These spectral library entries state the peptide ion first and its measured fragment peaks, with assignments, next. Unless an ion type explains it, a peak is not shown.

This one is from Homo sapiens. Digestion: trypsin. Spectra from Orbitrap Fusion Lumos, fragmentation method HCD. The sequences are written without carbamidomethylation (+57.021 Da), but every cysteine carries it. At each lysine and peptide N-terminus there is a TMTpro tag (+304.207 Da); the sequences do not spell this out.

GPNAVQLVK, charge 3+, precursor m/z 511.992
mz[212.1025] = 3 internal PN
mz[214.1545] = 5 internal QL-CO
mz[228.1339] = 4 internal VQ
mz[242.1497] = 2 internal QL
mz[275.6974] = 3 y2++
mz[305.2140] = 6 whole tag
mz[341.2180] = 1 internal VQL
mz[362.2357] = 17 b1+
mz[451.3199] = 65 y1+
mz[545.3369] = 2 a3+
mz[550.3884] = 47 y2+
mz[573.3315] = 54 b3+
mz[616.3737] = 15 a4+
mz[644.3688] = 100 b4+
mz[663.4728] = 20 y3+
mz[715.4421] = 5 a5+
mz[743.4371] = 32 b5+
mz[773.5212] = 2 y4-H2O+
mz[774.5049] = 10 y4-NH3+
mz[791.5306] = 10 y4+
mz[843.5028] = 1 a6+
mz[871.4959] = 14 b6+
Conf.: high

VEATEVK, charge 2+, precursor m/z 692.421
mz[305.2145] = 36 whole tag
mz[376.2883] = 38 a1+
mz[404.2833] = 92 b1+
mz[451.3206] = 100 y1+
mz[505.3317] = 6 a2+
mz[533.3260] = 67 b2+
mz[550.3891] = 59 y2+
mz[576.3679] = 7 a3+
mz[604.3635] = 43 b3+
mz[661.4216] = 6 y3-H2O+
mz[677.4152] = 6 a4+
mz[679.4318] = 36 y3+
mz[683.4155] = 22 parent-H2O++
mz[687.4011] = 6 b4-H2O+
mz[705.4107] = 35 b4+
mz[780.4794] = 47 y4+
mz[806.4584] = 9 a5+
mz[816.4435] = 12 b5-H2O+
mz[834.4537] = 97 b5+
mz[851.5167] = 56 y5+
mz[905.5270] = 8 a6+
mz[933.5219] = 93 b6+
mz[962.5481] = 14 y6-H2O+
mz[980.5587] = 72 y6+
Conf.: high

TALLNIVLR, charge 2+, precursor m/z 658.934
mz[158.0925] = 8 y1-NH3+
mz[175.1188] = 73 y1+
mz[271.1763] = 15 y2-NH3+
mz[288.2028] = 12 y2+
mz[305.2142] = 13 whole tag
mz[341.2182] = 7 internal LLN
mz[370.2451] = 8 y3-NH3+
mz[387.2711] = 5 y3+
mz[406.2629] = 20 b1+
mz[477.2997] = 23 b2+
mz[500.3559] = 6 y4+
mz[590.3840] = 50 b3+
mz[597.3718] = 9 y5-NH3+
mz[614.3981] = 9 y5+
mz[649.9277] = 16 parent-H2O++
mz[703.4680] = 35 b4+
mz[727.4827] = 11 y6+
mz[789.5162] = 6 a5+
mz[817.5112] = 100 b5+
mz[840.5674] = 17 y7+
mz[911.6035] = 35 y8+
mz[930.5953] = 44 b6+
mz[1029.6633] = 26 b7+
Conf.: high